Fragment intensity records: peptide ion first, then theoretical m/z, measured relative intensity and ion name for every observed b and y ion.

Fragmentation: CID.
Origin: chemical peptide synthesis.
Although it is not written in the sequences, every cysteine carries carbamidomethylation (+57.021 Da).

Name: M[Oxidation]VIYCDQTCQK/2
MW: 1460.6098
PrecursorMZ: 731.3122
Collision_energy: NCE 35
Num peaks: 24
247.111 16 b2+
275.171 3 y2+
332.658 5 y5++
360.195 47 b3+
390.171 1 y6++
435.202 13 y3+
470.187 1 y7++
523.258 9 b4+
536.250 13 y4+
551.718 5 y8++
608.260 5 y9++
657.794 1 y10++
664.308 8 y5+
683.289 9 b5+
779.335 19 y6+
798.316 7 b6+
926.375 6 b7+
939.366 47 y7+
1027.422 7 b8+
1102.429 100 y8+
1187.453 3 b9+
1215.513 46 y9+
1314.582 1 y10+
1315.512 5 b10+

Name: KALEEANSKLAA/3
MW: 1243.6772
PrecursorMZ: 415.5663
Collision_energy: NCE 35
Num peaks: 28
157.115 1 b3++
161.092 7 y2+
200.139 2 b2+
245.155 5 y5++
274.176 4 y3+
286.158 9 b5++
302.177 45 y6++
313.223 10 b3+
321.676 71 b6++
337.695 61 y7++
378.698 41 b7++
402.217 21 y8++
402.271 21 y4+
422.214 9 b8++
442.266 10 b4+
466.738 5 y9++
486.261 6 b9++
489.303 46 y5+
523.280 4 y10++
542.803 31 b10++
558.798 2 y11++
571.309 58 b5+
578.322 100 b11++
603.346 72 y6+
642.346 31 b6+
674.383 2 y7+
756.389 4 b7+
971.516 1 b9+

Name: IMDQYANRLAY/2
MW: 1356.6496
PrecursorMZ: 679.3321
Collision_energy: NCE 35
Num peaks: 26
245.132 2 b2+
253.118 9 y2+
354.195 1 y6++
360.159 3 b3+
366.202 3 y3+
435.727 1 y7++
488.217 13 b4+
496.735 14 b8++
499.756 1 y8++
522.303 7 y4+
553.277 26 b9++
557.270 3 y9++
588.795 100 b10++
622.790 3 y10++
636.346 11 y5+
651.281 6 b5+
707.383 17 y6+
722.318 4 b6+
836.361 2 b7+
870.447 10 y7+
992.462 11 b8+
998.505 4 y8+
1105.546 25 b9+
1113.532 12 y9+
1176.583 10 b10+
1244.573 1 y10+

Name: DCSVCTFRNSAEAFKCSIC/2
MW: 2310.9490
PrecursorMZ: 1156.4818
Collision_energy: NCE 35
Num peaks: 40
363.097 1 b3+
379.165 1 y3+
462.165 2 b4+
539.195 9 y4+
570.732 1 b9++
614.248 1 b10++
622.196 2 b5+
667.290 23 y5+
714.288 1 b12++
723.244 1 b6+
749.806 2 b13++
795.364 2 y13++
814.359 23 y6+
823.340 3 b14++
845.887 2 y14++
885.396 24 y7+
887.388 1 b15++
925.903 11 y15++
967.403 34 b16++
975.437 12 y16++
1010.919 18 b17++
1014.438 14 y8+
1018.953 14 y17++
1026.413 16 b8+
1067.461 42 b18++
1085.475 11 y9+
1098.968 100 y18++
1140.456 15 b9+
1172.507 2 y10+
1227.488 13 b10+
1286.550 4 y11+
1298.525 25 b11+
1427.568 55 b12+
1442.651 7 y12+
1498.605 53 b13+
1589.720 5 y13+
1645.673 79 b14+
1690.768 6 y14+
1773.768 30 b15+
1850.798 4 y15+

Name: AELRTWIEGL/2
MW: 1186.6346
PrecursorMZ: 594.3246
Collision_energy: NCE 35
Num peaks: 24
189.123 18 y2+
201.087 5 b2+
286.164 1 b5++
314.171 2 b3+
318.166 22 y3+
379.203 2 b6++
431.250 22 y4+
435.745 11 b7++
437.743 1 y7++
470.272 19 b4+
494.285 6 y8++
500.267 51 b8++
528.777 98 b9++
558.806 3 y9++
571.320 46 b5+
617.329 5 y5+
718.377 11 y6+
757.399 40 b6+
870.483 100 b7+
874.478 6 y7+
987.562 13 y8+
999.526 78 b8+
1056.547 16 b9+
1116.605 1 y9+

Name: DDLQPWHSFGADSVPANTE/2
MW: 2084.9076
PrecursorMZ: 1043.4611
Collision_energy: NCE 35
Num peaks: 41
344.145 1 b3+
363.151 1 y3+
434.188 1 y4+
472.204 1 b4+
531.241 95 y5+
569.257 1 b5+
592.262 1 b10++
630.309 3 y6+
666.297 1 y13++
685.294 1 b12++
717.341 1 y7+
728.810 1 b13++
755.336 1 b6+
759.336 1 y14++
778.344 1 b14++
807.863 6 y15++
826.871 1 b15++
832.368 2 y8+
871.892 3 y16++
892.395 2 b7+
903.405 1 y9+
919.411 6 b17++
928.434 2 y17++
960.427 6 y10+
969.935 17 b18++
979.427 3 b8+
1107.495 1 y11+
1126.495 6 b9+
1183.517 2 b10+
1194.527 1 y12+
1254.554 7 b11+
1331.586 1 y13+
1369.581 5 b12+
1456.613 4 b13+
1517.666 1 y14+
1555.681 100 b14+
1614.718 7 y15+
1652.734 1 b15+
1723.771 2 b16+
1742.777 1 y16+
1837.814 1 b17+